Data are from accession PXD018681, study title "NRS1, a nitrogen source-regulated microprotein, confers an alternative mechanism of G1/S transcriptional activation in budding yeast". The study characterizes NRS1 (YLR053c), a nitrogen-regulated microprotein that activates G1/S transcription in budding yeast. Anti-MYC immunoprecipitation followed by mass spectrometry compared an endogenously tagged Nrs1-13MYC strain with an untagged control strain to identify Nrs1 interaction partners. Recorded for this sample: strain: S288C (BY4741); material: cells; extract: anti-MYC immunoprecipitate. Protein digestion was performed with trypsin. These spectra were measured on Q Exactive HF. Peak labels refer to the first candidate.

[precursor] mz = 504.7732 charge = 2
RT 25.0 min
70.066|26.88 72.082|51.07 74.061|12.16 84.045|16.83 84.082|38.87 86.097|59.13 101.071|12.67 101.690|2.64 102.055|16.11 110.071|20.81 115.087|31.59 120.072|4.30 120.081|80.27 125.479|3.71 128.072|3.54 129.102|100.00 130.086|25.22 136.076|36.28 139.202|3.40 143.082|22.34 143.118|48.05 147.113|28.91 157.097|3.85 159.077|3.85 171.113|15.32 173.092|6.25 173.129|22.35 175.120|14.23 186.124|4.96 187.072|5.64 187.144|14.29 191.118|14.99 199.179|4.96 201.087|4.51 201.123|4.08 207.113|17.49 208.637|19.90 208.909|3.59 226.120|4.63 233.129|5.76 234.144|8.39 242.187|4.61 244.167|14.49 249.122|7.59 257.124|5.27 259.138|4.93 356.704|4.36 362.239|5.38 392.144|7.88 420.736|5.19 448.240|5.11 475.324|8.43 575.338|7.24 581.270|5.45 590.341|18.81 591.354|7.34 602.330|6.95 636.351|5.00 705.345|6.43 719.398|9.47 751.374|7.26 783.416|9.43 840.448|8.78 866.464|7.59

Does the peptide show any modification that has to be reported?
The answer is no.

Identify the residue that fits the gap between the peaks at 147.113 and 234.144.
The difference is 87.031, which corresponds to serine (S), residue mass 87.032.

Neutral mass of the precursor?
Taking the proton mass 1.00728 off the m/z and then multiplying by 2 gives 1007.532 Da.

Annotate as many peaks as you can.
84.05 [Imm-E-H2O], 84.08 [Imm-K-NH3], 86.10 [Imm-L/I], 102.06 [Imm-E], 115.09 [a2], 120.08 [Imm-F], 129.10 [y1-H2O], 130.09 [y1-NH3], 143.08 [b2], 147.11 [y1], 234.14 [y2], 362.24 [y3], 392.14 [internal FED], 475.32 [y4], 719.40 [y6], 866.46 [y7]

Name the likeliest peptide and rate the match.
AAFEDLKSK (secure)

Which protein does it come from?
Fatty acid synthase subunit beta (FAS1, P07149), residues 1787 to 1795.

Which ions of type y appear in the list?
y1, y2, y3, y4, y6 and y7.

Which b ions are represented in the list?
b2.